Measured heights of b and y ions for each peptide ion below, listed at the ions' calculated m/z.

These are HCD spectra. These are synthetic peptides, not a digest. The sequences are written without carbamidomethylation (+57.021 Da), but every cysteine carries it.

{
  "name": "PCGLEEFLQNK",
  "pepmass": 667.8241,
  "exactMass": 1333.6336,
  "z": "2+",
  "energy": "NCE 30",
  "peak_mz": [147.113, 258.091, 261.156, 315.112, 325.187, 389.214, 428.196, 454.230, 502.298, 557.239, 619.298, 649.367, 686.281, 778.409, 907.452, 946.434, 1020.536, 1074.492, 1077.557, 1237.588],
  "i": [653, 942, 742, 432, 171, 377, 339, 666, 250, 208, 282, 388, 329, 461, 546, 236, 113, 112, 999, 514],
  "annotation": ["y1", "b2", "y2", "b3", "y5 2+", "y3", "b4", "y7 2+", "y4", "b5", "y10 2+", "y5", "b6", "y6", "y7", "b8", "y8", "b9", "y9", "y10"]
}

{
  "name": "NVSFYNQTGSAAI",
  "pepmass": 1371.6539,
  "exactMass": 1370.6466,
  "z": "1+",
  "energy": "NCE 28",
  "peak_mz": [214.119, 611.282, 647.336, 725.325, 761.379, 853.384, 954.432, 1098.485],
  "i": [480, 582, 438, 410, 411, 999, 873, 239],
  "annotation": ["b2", "b5", "y7", "b6", "y8", "b7", "b8", "b10"]
}

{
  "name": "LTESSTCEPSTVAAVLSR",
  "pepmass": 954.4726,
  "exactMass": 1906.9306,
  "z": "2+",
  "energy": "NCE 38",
  "peak_mz": [175.119, 215.139, 262.151, 344.182, 375.235, 431.214, 474.303, 545.341, 616.378, 715.446, 816.494, 903.526, 1000.579, 1129.621, 1289.652, 1390.699, 1477.732, 1564.764],
  "i": [76, 81, 58, 11, 112, 10, 64, 78, 126, 52, 47, 72, 999, 162, 175, 107, 71, 38],
  "annotation": ["y1", "b2", "y2", "b3", "y3", "b4", "y4", "y5", "y6", "y7", "y8", "y9", "y10", "y11", "y12", "y13", "y14", "y15"]
}

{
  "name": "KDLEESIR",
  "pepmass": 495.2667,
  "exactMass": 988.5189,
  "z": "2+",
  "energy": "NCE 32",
  "peak_mz": [175.119, 244.129, 288.203, 357.213, 373.706, 375.235, 486.256, 504.278, 615.298, 633.320, 702.330, 746.404, 815.415, 861.431],
  "i": [106, 94, 18, 42, 4, 121, 109, 220, 34, 288, 15, 559, 12, 999],
  "annotation": ["y1", "b2", "y2", "b3", "y6 2+", "y3", "b4", "y4", "b5", "y5", "b6", "y6", "b7", "y7"]
}

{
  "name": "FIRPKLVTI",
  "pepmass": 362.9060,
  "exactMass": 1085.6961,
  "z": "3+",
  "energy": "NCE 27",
  "peak_mz": [132.102, 209.134, 233.150, 257.660, 261.160, 321.708, 378.250, 413.779, 417.261, 427.784, 470.321, 478.308, 514.314, 573.397, 642.409, 670.450, 755.493, 826.551, 854.561],
  "i": [999, 37, 88, 5, 130, 28, 242, 982, 379, 308, 241, 150, 24, 12, 307, 7, 252, 39, 44],
  "annotation": ["y1", "b3 2+", "y2", "b4 2+", "b2", "b5 2+", "b6 2+", "y7 2+", "b3", "b7 2+", "y8 2+", "b8 2+", "b4", "y5", "b5", "y6", "b6", "y7", "b7"]
}

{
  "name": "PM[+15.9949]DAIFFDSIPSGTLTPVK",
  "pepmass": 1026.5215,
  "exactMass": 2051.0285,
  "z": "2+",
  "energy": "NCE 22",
  "peak_mz": [147.113, 245.095, 343.234, 360.122, 431.159, 444.282, 544.244, 557.366, 658.413, 691.312, 715.435, 802.467, 838.380, 899.520, 953.407, 977.995, 1012.604, 1040.439, 1099.636, 1153.523, 1214.663, 1361.731, 1508.800, 1608.761, 1621.884, 1692.921, 1709.809, 1807.948],
  "i": [35, 137, 332, 126, 288, 74, 648, 23, 16, 258, 26, 24, 129, 999, 215, 21, 89, 57, 223, 329, 199, 243, 402, 20, 76, 30, 53, 29],
  "annotation": ["y1", "b2", "y3", "b3", "b4", "y4", "b5", "y5", "y6", "b6", "y7", "y8", "b7", "y9", "b8", "y18 2+", "y10", "b9", "y11", "b10", "y12", "y13", "y14", "b15", "y15", "y16", "b16", "y17"]
}

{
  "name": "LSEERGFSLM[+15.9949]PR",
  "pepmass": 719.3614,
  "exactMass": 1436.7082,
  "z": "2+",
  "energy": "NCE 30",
  "peak_mz": [175.119, 201.123, 272.172, 490.261, 532.291, 554.782, 615.310, 619.303, 619.323, 823.413, 1019.516, 1166.551],
  "i": [143, 143, 271, 439, 47, 999, 170, 187, 187, 297, 195, 413],
  "annotation": ["y1", "b2", "y2", "y8 2+", "y4", "y9 2+", "b5", "y10 2+", "y5", "y7", "b9", "b10"]
}

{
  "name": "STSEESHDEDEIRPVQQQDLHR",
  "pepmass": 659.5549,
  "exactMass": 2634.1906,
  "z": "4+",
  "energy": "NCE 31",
  "peak_mz": [175.119, 189.087, 425.262, 540.289, 668.347, 672.328, 695.389, 699.310, 701.339, 744.353, 787.367, 816.378, 850.060, 920.403, 939.459, 1007.988],
  "i": [100, 289, 107, 153, 90, 153, 106, 42, 173, 169, 129, 999, 86, 100, 145, 57],
  "annotation": ["y1", "b2", "y3", "y4", "y5", "y16 3+", "y11 2+", "b18 3+", "y17 3+", "y18 3+", "y19 3+", "y20 3+", "y21 3+", "b16 2+", "y15 2+", "y16 2+"]
}

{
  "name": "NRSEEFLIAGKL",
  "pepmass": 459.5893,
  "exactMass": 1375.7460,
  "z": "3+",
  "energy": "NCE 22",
  "peak_mz": [132.102, 251.173, 260.197, 307.715, 317.218, 381.250, 382.172, 388.255, 438.714, 487.226, 495.256, 501.340, 530.775, 614.424, 616.269, 623.333, 763.337, 876.421],
  "i": [239, 237, 49, 94, 302, 44, 142, 871, 322, 34, 126, 965, 27, 224, 439, 266, 999, 772],
  "annotation": ["y1", "y5 2+", "y2", "y6 2+", "y3", "y7 2+", "b6 2+", "y4", "b7 2+", "b4", "b8 2+", "y5", "b9 2+", "y6", "b5", "b11 2+", "b6", "b7"]
}

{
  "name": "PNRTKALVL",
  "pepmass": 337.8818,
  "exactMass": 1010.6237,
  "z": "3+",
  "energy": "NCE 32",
  "peak_mz": [132.102, 184.606, 212.103, 231.170, 299.177, 334.696, 368.204, 391.238, 440.772, 469.252, 597.347, 668.384, 781.468],
  "i": [999, 18, 65, 64, 176, 532, 135, 328, 23, 103, 404, 647, 197],
  "annotation": ["y1", "b3 2+", "b2", "y2", "b5 2+", "b6 2+", "b3", "b7 2+", "b8 2+", "b4", "b5", "b6", "b7"]
}

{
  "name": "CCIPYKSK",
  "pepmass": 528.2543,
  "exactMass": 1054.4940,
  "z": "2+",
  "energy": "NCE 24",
  "peak_mz": [147.113, 234.145, 321.069, 362.240, 434.153, 622.356, 735.440, 895.471],
  "i": [127, 219, 444, 62, 412, 999, 242, 57],
  "annotation": ["y1", "y2", "b2", "y3", "b3", "y5", "y6", "y7"]
}

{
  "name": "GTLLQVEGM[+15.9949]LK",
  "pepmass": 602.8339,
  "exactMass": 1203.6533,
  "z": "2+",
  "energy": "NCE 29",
  "peak_mz": [147.113, 159.076, 260.197, 272.160, 385.245, 464.254, 467.257, 593.296, 692.365, 820.423, 933.507, 1046.591],
  "i": [622, 58, 519, 395, 163, 309, 127, 486, 941, 999, 528, 151],
  "annotation": ["y1", "b2", "y2", "b3", "b4", "y4", "y8 2+", "y5", "y6", "y7", "y8", "y9"]
}

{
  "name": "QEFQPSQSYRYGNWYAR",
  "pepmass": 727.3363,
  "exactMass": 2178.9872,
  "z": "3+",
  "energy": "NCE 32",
  "peak_mz": [175.119, 258.108, 405.177, 668.315, 732.344, 775.860, 824.387, 888.416, 929.426, 961.950, 1026.472],
  "i": [210, 90, 64, 88, 27, 63, 999, 141, 55, 317, 52],
  "annotation": ["y1", "b2", "b3", "y10 2+", "y11 2+", "y12 2+", "y13 2+", "y14 2+", "y7", "y15 2+", "y16 2+"]
}